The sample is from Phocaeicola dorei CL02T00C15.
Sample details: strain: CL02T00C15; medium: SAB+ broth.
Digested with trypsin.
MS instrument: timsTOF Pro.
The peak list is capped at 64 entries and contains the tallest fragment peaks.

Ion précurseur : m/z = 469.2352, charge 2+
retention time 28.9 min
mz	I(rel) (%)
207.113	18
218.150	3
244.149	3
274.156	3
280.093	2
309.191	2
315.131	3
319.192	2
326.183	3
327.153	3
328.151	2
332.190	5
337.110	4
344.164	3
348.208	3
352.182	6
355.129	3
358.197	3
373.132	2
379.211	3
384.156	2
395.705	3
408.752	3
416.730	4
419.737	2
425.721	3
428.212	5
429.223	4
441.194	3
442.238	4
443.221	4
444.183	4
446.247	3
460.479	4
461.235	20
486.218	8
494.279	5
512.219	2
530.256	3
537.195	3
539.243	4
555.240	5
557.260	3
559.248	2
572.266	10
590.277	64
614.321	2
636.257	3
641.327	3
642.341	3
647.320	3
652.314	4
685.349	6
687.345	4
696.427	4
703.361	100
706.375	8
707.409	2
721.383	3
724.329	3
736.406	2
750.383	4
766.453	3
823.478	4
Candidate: SFLEENAK (very strong, 99%)
Modified residues: none; Molecular formula: C41H64N10O15; Calculated mass: 936.4553 Da; Precursor error: +0.6 ppm; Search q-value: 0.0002; Protein match: Peptidyl-prolyl cis-trans isomerase (CE91St7_17050, A0A076II47); Residues: 74-81; Neutral mass: 936.456 Da
Explained peaks:
- a(2), 207.113
- y(2), 218.150
- internal ENA, 315.131
- y(3), 332.190
- y(6)++, 352.182
- internal EEN, 373.132
- y(7)++, 425.721
- y(4)-H2O, 443.221
- y(4), 461.235
- internal LEEN, 486.218
- y(5)-H2O, 572.266
- y(5), 590.277
- y(6)-H2O, 685.349
- y(6), 703.361